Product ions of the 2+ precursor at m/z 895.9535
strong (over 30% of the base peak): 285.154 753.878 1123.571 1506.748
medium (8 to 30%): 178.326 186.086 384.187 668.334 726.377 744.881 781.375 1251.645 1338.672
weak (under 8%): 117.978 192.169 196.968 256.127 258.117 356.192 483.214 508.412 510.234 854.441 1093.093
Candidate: NAVPASGAPTAQPGQEAPK
Est. probability: 90%
Modifications: none | Formula: C76H123N23O27 | Error: -1.9 ppm | Matched intensity: 83% | Cleavages seen: 6 of 18 | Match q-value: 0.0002 | Specificity: one end was not made by the enzyme | Order not shown by the fragments: N1-A2, P4-A5, S6-A8, P9-A11, P13-K19
Interpreted peaks: 753.878 [y16^2+]; 1506.748 [y16]; 1123.571 [y11]; 285.154 [b3]; 726.377 [y7]; 384.187 [internal PASGA]; 186.086 [b2]; 1338.672 [y14]; 668.334 [b8]; 744.881 [y16-18^2+]; 854.441 [y8]; 256.127 [internal PAS]

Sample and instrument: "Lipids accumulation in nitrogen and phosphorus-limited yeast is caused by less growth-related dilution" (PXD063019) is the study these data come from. Organisms in this study: Yarrowia lipolytica and Rhodotorula toruloides. The protease used was trypsin. Spectra were acquired by HCD fragmentation.